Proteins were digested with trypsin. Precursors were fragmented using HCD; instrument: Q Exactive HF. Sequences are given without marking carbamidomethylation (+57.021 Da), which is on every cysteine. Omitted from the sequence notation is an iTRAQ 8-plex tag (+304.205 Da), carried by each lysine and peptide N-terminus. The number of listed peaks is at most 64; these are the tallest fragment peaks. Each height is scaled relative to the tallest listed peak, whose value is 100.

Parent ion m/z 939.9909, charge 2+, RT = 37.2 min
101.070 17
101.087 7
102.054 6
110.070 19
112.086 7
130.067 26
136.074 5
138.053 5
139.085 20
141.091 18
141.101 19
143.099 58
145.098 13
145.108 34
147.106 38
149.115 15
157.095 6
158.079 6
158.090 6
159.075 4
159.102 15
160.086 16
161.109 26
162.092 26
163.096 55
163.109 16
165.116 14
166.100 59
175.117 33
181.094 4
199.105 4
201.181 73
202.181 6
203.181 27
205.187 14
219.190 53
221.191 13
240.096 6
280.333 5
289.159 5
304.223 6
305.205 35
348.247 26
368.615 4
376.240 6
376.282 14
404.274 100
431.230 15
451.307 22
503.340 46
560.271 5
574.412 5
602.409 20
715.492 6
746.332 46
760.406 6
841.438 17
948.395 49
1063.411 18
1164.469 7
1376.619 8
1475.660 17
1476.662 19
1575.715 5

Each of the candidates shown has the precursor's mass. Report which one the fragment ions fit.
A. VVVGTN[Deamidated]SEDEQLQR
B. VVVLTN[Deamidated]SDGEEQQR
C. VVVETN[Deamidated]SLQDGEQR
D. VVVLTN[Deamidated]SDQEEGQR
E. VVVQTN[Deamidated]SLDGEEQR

Option B, VVVLTN[Deamidated]SDGEEQQR. b and y ion matches: 5 for A, 12 for B, 5 for C, 10 for D and 5 for E.

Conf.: 0.99
Annotated peaks: y1 = 175.117, y3 = 431.230, y4 = 560.271, y6 = 746.332, y8 = 948.395, y9 = 1063.411, y10 = 1164.469, y12 = 1376.619, y13 = 1475.660, b1 = 404.274, b2 = 503.340, b3 = 602.409, b4 = 715.492, y1-NH3 = 158.090, a1 = 376.282, a3 = 574.412, Q immonium = 101.070, E immonium = 102.054, R-NH3 immonium = 112.086, y13 isotope = 1476.662